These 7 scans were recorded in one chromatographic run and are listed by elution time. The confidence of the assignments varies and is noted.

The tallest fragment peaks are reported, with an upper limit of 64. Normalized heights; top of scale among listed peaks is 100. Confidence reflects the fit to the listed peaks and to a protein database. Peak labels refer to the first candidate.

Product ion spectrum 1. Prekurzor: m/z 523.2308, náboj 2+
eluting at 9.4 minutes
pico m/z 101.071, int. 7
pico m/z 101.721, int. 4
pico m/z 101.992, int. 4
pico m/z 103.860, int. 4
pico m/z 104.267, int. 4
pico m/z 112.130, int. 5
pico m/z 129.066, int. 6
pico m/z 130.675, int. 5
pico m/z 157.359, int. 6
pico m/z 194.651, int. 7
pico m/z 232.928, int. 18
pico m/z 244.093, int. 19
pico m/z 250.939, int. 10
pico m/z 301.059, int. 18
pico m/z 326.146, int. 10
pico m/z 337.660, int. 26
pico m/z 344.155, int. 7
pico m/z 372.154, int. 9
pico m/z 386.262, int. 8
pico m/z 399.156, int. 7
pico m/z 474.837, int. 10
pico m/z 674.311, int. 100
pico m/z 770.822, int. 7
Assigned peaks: {"y6": 674.311, "y6^2": 337.660, "b5": 372.154, "a5": 344.155, "internal GA-CO": 101.071, "internal GA": 129.066, "internal GGE": 244.093}
Rank 1: EGAGGEGSPER (confidence 50%)

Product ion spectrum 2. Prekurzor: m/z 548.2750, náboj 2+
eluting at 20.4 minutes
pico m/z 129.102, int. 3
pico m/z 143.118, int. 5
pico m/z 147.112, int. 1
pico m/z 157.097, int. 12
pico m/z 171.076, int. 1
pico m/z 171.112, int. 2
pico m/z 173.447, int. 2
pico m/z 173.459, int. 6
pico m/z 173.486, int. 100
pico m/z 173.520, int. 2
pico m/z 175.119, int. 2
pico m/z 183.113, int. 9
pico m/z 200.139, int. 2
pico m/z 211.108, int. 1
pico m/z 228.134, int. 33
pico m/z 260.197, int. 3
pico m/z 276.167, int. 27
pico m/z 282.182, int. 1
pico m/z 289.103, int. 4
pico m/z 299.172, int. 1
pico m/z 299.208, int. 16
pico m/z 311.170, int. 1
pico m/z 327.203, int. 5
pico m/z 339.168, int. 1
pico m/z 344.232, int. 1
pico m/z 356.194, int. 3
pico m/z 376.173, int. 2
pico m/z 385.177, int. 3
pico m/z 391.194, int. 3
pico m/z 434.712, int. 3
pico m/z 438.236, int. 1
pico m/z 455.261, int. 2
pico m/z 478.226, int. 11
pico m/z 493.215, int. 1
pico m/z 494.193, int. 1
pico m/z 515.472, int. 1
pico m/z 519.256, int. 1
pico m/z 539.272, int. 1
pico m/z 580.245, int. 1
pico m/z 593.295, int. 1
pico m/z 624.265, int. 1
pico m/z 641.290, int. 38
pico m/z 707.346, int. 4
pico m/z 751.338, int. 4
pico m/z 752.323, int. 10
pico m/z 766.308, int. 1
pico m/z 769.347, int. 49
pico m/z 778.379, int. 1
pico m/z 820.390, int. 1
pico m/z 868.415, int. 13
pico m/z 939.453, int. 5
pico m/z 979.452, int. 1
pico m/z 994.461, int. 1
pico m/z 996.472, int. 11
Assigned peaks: {"y1 +R": 175.119, "y2 +T": 276.167, "y3 +D": 391.194, "y4 +S": 478.226, "y5 +Y": 641.290, "y6 +Q": 769.347, "y6^2": 385.177, "y7 +V": 868.415, "y7^2": 434.712, "y8 +A": 939.453, "y9 +G": 996.472, "b2 +VG": 157.097, "b3 +A": 228.134, "b4 +V": 327.203, "b5 +Q": 455.261, "b8 +YSD": 820.390, "y5-NH3": 624.265, "y6-H2O": 751.338, "y6-NH3": 752.323, "y6-H2O^2": 376.173, "y9-NH3": 979.452, "b5-NH3": 438.236, "a2": 129.102, "a3": 200.139, "a4": 299.208, "p-H2O^2": 539.272, "internal AV-CO": 143.118, "internal AV": 171.112, "internal AVQ": 299.172, "internal GAVQ": 356.194}
Rank 1: VGAVQYSDTR (confidence 99%)
Elemental formula: C46H74N14O17
Order taken from the database: none

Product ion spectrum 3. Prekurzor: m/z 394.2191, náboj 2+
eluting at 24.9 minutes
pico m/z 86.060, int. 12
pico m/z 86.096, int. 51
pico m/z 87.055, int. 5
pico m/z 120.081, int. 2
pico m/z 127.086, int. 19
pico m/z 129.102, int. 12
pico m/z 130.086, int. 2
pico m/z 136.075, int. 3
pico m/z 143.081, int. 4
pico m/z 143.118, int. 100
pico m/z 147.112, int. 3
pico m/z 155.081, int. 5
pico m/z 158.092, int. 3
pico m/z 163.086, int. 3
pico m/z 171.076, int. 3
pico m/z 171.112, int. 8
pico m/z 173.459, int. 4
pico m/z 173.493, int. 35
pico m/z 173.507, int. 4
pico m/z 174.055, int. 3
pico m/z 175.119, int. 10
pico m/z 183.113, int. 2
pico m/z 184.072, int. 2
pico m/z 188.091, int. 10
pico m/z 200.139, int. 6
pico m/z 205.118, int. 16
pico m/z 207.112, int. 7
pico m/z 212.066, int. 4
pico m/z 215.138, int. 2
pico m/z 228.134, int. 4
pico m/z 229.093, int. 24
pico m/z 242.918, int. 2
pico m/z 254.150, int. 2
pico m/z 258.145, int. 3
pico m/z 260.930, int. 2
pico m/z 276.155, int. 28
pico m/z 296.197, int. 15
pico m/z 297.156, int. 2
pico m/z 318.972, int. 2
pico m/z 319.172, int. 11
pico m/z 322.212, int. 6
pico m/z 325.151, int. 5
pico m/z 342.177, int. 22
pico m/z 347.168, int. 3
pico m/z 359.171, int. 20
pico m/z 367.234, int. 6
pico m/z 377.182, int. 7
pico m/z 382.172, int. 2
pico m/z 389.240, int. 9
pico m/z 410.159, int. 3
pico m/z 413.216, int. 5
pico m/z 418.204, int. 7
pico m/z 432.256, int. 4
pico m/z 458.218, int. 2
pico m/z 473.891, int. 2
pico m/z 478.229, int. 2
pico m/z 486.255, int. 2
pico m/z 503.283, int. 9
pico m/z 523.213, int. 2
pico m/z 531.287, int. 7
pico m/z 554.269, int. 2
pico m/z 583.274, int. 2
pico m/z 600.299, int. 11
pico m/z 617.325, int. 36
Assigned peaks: {"y1 +K": 147.112, "y2 +E": 276.155, "y3 +L": 389.240, "y4 +N": 503.283, "y5 +N": 617.325, "b2 +IG": 171.112, "y1-H2O": 129.102, "y1-NH3": 130.086, "y2-H2O": 258.145, "y4-NH3": 486.255, "y5-NH3": 600.299, "b4-NH3": 382.172, "a2": 143.118, "internal NL-CO": 200.139, "internal NL": 228.134, "internal NN": 229.093, "internal NNL": 342.177, "L/I immonium": 86.096, "N immonium": 87.055}
Rank 1: IGNNLEK (confidence 80%)

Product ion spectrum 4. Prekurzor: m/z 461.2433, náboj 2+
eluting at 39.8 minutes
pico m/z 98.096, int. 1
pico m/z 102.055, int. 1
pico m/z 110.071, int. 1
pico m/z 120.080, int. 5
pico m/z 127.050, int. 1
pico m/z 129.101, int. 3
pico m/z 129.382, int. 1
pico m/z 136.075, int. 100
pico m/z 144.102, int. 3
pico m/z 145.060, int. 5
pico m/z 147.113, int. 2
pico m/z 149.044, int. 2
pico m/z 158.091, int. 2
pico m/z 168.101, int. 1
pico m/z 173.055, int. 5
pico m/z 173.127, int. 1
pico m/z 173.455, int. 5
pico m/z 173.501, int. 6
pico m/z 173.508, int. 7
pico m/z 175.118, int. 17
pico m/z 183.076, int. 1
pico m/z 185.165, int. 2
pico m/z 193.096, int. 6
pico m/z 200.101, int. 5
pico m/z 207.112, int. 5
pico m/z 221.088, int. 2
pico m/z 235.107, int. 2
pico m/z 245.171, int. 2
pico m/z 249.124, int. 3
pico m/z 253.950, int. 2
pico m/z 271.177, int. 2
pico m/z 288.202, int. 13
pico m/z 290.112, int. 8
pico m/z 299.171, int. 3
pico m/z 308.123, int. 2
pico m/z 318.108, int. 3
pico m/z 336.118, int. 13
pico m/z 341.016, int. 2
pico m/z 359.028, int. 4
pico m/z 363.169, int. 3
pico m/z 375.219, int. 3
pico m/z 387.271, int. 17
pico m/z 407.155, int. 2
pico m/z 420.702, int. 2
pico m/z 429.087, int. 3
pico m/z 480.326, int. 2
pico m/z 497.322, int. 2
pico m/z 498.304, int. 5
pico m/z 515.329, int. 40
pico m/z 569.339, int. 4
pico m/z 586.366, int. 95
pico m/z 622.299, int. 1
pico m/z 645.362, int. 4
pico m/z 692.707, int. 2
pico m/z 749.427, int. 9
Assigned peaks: {"y1 +R": 175.118, "y2 +L": 288.202, "y3 +V": 387.271, "y4 +Q": 515.329, "y5 +A": 586.366, "y6 +Y": 749.427, "y6^2": 375.219, "b2 +DG": 173.055, "b3 +Y": 336.118, "b4 +A": 407.155, "y1-NH3": 158.091, "y2-NH3": 271.177, "y4-H2O": 497.322, "y4-NH3": 498.304, "y5-NH3": 569.339, "b3-H2O": 318.108, "a2": 145.060, "a3": 308.123, "internal AQ": 200.101, "internal YA-CO": 207.112, "internal YA": 235.107, "internal AQV": 299.171, "Y immonium": 136.075}
Rank 1: DGYAQVLR (confidence 99%)
Elemental formula: C40H64N12O13
Order taken from the database: D1-G2

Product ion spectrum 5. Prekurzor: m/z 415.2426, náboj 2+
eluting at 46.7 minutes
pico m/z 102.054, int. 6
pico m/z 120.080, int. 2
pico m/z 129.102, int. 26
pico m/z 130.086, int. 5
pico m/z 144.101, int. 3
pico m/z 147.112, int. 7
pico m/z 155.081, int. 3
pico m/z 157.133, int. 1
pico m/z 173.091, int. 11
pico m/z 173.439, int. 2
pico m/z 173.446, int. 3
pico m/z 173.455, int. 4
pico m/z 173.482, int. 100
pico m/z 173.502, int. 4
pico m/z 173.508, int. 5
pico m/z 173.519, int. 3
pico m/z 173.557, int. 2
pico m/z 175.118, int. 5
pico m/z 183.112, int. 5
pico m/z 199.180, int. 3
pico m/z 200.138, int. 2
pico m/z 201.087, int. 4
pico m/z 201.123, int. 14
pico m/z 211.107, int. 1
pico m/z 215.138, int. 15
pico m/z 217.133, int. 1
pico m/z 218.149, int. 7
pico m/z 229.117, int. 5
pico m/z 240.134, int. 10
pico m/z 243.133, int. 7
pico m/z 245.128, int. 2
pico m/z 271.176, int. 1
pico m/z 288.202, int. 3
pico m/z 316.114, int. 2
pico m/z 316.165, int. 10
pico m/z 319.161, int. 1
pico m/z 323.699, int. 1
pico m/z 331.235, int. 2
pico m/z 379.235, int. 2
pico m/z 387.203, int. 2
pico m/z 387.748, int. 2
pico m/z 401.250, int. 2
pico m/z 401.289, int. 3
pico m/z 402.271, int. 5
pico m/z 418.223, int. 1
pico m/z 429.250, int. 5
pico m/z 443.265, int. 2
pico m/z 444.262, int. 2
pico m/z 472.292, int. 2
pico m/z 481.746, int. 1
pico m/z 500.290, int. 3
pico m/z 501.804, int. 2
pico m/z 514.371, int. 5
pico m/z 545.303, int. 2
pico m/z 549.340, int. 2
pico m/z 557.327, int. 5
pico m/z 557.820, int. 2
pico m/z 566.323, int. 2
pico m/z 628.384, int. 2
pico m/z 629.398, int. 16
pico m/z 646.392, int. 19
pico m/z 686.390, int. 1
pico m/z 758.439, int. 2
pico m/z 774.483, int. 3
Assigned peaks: {"y1 +R": 175.118, "y2 +L": 288.202, "y3 +L": 401.289, "y4 +L": 514.371, "y5 +D": 629.398, "y6 +E": 758.439, "b2 +AE": 201.087, "b3 +D": 316.114, "y2-NH3": 271.176, "a2": 173.091, "E immonium": 102.054}
Rank 1: AEDLLLR (confidence 90%)
Elemental formula: C36H64N10O12
Order taken from the database: none
Another precursor seems to contribute: IEVEKPFAIAK (3+), giving y1 147.112, y2 218.149, b2 243.133, y3 331.235, y4 402.271, y5 549.340, y6 646.392, y7 774.483

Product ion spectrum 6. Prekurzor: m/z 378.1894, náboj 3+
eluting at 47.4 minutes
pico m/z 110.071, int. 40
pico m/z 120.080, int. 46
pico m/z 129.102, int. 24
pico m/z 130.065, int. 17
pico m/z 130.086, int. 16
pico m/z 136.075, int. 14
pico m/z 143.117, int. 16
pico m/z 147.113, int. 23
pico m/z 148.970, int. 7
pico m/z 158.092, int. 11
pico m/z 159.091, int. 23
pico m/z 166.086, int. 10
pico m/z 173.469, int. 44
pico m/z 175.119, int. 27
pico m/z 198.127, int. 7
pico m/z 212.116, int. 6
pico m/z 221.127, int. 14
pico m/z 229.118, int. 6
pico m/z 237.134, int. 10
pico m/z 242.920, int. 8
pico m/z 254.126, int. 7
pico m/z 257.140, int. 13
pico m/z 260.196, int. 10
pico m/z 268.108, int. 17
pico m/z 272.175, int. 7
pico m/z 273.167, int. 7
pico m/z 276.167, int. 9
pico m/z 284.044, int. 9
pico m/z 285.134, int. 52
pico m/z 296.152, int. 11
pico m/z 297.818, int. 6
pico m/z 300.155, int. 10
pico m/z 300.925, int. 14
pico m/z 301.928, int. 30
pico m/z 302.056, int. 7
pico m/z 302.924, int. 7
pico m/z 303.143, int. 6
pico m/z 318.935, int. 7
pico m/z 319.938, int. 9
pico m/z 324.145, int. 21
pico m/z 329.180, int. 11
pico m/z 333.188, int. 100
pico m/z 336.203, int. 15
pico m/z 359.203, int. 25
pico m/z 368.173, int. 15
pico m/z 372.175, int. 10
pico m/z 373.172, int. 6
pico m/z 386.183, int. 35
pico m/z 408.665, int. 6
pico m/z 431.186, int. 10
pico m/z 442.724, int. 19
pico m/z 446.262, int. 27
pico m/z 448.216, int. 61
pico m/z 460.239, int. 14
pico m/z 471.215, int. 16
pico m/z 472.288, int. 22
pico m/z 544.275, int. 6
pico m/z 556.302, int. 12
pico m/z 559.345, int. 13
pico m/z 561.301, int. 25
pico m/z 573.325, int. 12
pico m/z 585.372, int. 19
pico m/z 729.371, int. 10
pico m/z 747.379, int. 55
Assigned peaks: {"y1 +R": 175.119, "y2 +T": 276.167, "y3 +G": 333.188, "y4 +D": 448.216, "y5 +I": 561.301, "y6 +W": 747.379, "y7^2 +H": 442.724, "b3 +TFH": 386.183, "y1-NH3": 158.092, "y4-NH3": 431.186, "y5-NH3": 544.275, "y6-H2O": 729.371, "b3-H2O": 368.173, "a2": 221.127, "internal ID": 229.118, "internal FH-CO": 257.140, "internal FH": 285.134, "internal HW-CO": 296.152, "internal HW": 324.145, "internal FHW": 471.215, "H immonium": 110.071, "F immonium": 120.080, "W immonium": 159.091}
Rank 1: TFHWIDGTR (confidence 99%)
Elemental formula: C52H73N15O14
Order taken from the database: T1-F2
Another precursor seems to contribute: TKETLLDAIK (3+), giving y1 147.113, y2 260.196, y4 446.262, b4 460.239, y5 559.345, b5 573.325

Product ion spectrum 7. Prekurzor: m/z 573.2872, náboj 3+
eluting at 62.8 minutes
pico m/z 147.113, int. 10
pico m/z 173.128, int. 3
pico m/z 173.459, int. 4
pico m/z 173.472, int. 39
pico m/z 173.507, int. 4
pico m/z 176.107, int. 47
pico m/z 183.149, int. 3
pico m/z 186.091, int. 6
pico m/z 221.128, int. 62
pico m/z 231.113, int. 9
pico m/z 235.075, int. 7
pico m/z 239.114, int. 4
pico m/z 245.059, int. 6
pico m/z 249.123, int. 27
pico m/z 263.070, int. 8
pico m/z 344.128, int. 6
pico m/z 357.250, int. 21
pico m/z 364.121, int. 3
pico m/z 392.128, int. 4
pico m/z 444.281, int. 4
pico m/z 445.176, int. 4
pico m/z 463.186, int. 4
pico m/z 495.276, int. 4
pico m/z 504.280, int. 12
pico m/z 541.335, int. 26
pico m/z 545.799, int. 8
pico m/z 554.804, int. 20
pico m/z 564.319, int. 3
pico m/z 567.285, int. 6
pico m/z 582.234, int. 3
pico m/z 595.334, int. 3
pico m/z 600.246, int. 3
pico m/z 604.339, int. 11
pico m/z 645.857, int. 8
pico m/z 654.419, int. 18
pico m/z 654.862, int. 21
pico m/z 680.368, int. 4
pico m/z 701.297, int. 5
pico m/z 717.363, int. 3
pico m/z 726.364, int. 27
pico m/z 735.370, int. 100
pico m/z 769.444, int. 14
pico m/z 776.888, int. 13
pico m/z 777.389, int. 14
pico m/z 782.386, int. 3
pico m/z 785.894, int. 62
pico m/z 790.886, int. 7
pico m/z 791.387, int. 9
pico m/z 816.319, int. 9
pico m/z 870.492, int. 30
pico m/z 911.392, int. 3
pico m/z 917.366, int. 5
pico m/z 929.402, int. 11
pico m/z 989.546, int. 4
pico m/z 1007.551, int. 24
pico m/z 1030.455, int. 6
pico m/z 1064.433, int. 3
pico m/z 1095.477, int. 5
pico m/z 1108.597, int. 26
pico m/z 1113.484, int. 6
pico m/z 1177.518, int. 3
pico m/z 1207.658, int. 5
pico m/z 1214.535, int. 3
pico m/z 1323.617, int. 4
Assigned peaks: {"y1 +K": 147.113, "y3 +PL": 357.250, "y4 +S": 444.281, "y5 +P": 541.335, "y6 +L": 654.419, "y7 +D": 769.444, "y8 +T": 870.492, "y9 +H": 1007.551, "y9^2": 504.280, "y10 +T": 1108.597, "y10^2": 554.804, "y11 +V": 1207.658, "y11^2": 604.339, "y12^2 +T": 654.862, "y13^2 +C[Carboxymethyl]": 735.370, "y14^2 +T": 785.894, "b2 +FT": 249.123, "b9": 1064.433, "b10 +L": 1177.518, "y9-H2O": 989.546, "y9-H2O^2": 495.276, "y10-H2O^2": 545.799, "y11-H2O^2": 595.334, "y12-H2O^2": 645.857, "y13-H2O^2": 726.364, "y14-H2O^2": 776.888, "b2-H2O": 231.113, "b3-H2O": 392.128, "a2": 221.128, "p-H2O^3": 567.285, "internal TC[Carboxymethyl]-CO": 235.075, "internal TH": 239.114, "internal TC[Carboxymethyl]-H2O": 245.059, "internal TC[Carboxymethyl]": 263.070, "internal TC[Carboxymethyl]TV": 463.186, "y14-H2O^2 13C": 777.389}
Rank 1: FTC[Carboxymethyl]TVTHTDLPSPLK (confidence 99%)
Elemental formula: C76H120N18O25S
Order taken from the database: P13-L14

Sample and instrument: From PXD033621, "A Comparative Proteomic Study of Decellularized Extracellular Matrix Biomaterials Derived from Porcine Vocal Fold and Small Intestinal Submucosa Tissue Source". The sample comes from Sus scrofa. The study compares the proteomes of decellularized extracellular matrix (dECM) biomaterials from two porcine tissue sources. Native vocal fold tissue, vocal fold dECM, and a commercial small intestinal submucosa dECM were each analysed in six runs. The sample: material: small intestinal submucosa; treatment: decellularized (commercial). Protease: trypsin. Note that the instrument was Orbitrap Fusion.